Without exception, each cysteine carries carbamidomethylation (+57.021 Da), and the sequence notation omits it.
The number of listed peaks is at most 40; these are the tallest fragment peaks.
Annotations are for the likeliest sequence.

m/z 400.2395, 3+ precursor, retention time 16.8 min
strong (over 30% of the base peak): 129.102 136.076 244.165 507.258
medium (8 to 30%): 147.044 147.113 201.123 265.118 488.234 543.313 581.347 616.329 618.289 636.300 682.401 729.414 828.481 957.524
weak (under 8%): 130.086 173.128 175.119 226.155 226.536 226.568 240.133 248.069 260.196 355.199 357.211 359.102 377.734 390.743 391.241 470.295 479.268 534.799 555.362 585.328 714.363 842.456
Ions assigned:
y1 147.113
y2 244.165
y4 488.234
y5 616.329
y6 729.414
y7 828.481
y8 957.524
y8^2 479.268
y9^2 543.313
b4 470.295
y1-H2O 129.102
y1-NH3 130.086
y2-H2O 226.155
y3-H2O 355.199
y9-NH3^2 534.799
internal KEV 357.211
Best match: IKEVLKDEPK, confident, 99%
Elemental formula: C54H95N13O17
Calculated monoisotopic mass: 1197.6969 Da
Mass error: -0.2 ppm
Share of listed intensity explained: 47%
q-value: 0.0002
From protein: Probable 2,3-bisphosphoglycerate-independent phosphoglycerate mutase (apgM, A0ABX5QQ66)
Taxon: Fervidobacterium changbaicum
Stretches of unproven order: D7-E8

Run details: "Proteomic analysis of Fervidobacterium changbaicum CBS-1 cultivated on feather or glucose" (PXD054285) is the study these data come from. Biological source: Fervidobacterium changbaicum. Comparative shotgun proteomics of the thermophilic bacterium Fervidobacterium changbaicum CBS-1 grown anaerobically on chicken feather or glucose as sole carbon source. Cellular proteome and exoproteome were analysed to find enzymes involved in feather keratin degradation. Bead-beating protein extraction, short SDS-PAGE migration, single band excision, cysteine alkylation, trypsin digestion; Exploris 480 data-dependent acquisition, label-free spectral counting. Sample conditions: strain: CBS-1; genome: CP026721. Proteins were proteolysed with trypsin. Acquired on Orbitrap Exploris 480.